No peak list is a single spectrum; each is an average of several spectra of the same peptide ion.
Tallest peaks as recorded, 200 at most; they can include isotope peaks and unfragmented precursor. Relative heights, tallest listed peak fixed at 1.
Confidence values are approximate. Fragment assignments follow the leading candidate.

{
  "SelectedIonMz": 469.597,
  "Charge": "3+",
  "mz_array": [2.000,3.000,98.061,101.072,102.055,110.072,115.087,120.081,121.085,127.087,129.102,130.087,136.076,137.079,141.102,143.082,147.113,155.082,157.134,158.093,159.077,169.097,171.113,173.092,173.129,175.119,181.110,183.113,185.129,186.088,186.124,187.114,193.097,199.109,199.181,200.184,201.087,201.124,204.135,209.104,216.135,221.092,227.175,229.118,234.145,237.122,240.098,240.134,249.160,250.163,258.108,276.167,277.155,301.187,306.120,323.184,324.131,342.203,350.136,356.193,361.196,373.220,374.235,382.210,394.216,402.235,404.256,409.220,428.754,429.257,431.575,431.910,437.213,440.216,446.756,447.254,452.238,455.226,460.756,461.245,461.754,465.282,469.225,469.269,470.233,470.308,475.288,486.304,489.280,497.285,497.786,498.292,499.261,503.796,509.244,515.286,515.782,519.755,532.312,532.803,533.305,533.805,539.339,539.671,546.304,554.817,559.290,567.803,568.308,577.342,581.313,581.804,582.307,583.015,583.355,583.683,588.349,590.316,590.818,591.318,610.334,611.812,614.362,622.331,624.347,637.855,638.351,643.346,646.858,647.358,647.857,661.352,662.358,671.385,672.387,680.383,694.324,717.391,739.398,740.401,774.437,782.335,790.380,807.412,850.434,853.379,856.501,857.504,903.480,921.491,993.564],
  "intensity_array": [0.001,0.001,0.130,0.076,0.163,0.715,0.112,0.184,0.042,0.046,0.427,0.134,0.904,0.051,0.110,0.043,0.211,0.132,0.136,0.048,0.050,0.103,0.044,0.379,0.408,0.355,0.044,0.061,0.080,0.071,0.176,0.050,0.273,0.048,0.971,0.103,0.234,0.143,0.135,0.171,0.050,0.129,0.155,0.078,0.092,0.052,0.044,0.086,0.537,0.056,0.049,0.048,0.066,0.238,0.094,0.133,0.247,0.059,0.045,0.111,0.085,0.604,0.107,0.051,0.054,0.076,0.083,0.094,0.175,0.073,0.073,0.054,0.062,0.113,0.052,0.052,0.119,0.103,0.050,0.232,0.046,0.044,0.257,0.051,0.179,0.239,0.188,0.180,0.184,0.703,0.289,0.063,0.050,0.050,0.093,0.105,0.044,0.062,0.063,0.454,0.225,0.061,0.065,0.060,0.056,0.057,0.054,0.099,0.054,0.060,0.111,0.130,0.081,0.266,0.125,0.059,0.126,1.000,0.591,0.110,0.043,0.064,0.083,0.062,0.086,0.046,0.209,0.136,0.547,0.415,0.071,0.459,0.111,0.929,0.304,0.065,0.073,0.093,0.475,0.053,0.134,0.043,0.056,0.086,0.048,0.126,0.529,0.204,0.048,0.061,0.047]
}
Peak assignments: 175.119 y(1) +R; 276.167 y(2) +T; 373.220 y(3) +P; 187.114 y(3)^2; 486.304 y(4) +L; 614.362 y(5) +Q; 671.385 y(6) +G; 431.910 y(11)^3; 227.175 b(2) +LL; 342.203 b(3) +D; 461.245 b(8)^2; 158.093 y(1)-NH3; 356.193 y(3)-NH3; 581.804 y(10)-H2O^2; 638.351 y(11)-H2O^2; 452.238 b(8)-H2O^2; 199.181 a(2); 324.131 int. DAH; 437.213 int. LDAH; 509.244 int. HK[+58.0055]GQ; 101.072 Q immonium; 110.072 H immonium; 200.184 a(2) isotope; 461.754 b(8)^2 isotope; 582.307 y(10)-H2O^2 isotope; 672.387 y(6) isotope
Best match: LLDAHK[+58.0055]GQLPTR
Est. probability: 0.99
Share of listed intensity explained: 25%; Bond coverage: 9 of 11; Protein: Aconitate hydratase B (acnB, P36683); Residues: 723-734; Species: Escherichia coli; Order not shown by the fragments: A4-K6

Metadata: The sample derives from Escherichia coli. Fragmentation: HCD.